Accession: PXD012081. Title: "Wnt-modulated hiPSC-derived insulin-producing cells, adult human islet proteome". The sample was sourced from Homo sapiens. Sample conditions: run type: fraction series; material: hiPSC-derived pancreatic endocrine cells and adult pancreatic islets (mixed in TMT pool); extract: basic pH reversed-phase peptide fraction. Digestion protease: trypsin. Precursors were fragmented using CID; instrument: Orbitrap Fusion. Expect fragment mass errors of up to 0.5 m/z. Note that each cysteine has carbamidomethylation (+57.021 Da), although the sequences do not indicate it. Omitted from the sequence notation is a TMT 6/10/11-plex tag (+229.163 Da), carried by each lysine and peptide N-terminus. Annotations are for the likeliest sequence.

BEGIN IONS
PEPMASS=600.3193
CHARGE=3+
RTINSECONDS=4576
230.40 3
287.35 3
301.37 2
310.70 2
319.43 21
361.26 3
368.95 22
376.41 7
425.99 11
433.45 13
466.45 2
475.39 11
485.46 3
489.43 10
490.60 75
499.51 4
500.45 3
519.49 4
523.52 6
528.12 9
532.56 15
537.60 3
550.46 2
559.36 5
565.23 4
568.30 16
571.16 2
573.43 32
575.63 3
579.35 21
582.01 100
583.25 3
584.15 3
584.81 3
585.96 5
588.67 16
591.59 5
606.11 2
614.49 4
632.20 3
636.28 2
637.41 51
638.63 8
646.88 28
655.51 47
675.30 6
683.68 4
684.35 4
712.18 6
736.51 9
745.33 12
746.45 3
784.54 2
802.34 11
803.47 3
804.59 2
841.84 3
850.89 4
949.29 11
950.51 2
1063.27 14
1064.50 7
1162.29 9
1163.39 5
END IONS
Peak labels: y4^2 (319.43); y5^2 (368.95); y1 (376.41); y6^2 (425.99); y2 (433.45); b7^2 (475.39); y3 (490.60); y7^2 (499.51); y8^2 (528.12); b8^2 (532.56); b9^2 (582.01); b4 (632.20); y4 (637.41); b10^2 (655.51); y5 (736.51); b5 (745.33); b5 isotope (746.45); b6 (802.34); b6 isotope (803.47); b7 (949.29)
Match: TDEGLGFNVM(+15.99)GGK [firm, 99%]
PTMs: oxidation on M10
Molecular formula: C72[13C]8H129N17[15N]2O25S
Calculated monoisotopic mass: 1797.9337 Da
Backbone bonds with an ion: 9 of 12
Protein: Protein lin-7 homolog A (LIN7A, O14910)
Order not shown by the fragments: T1-G4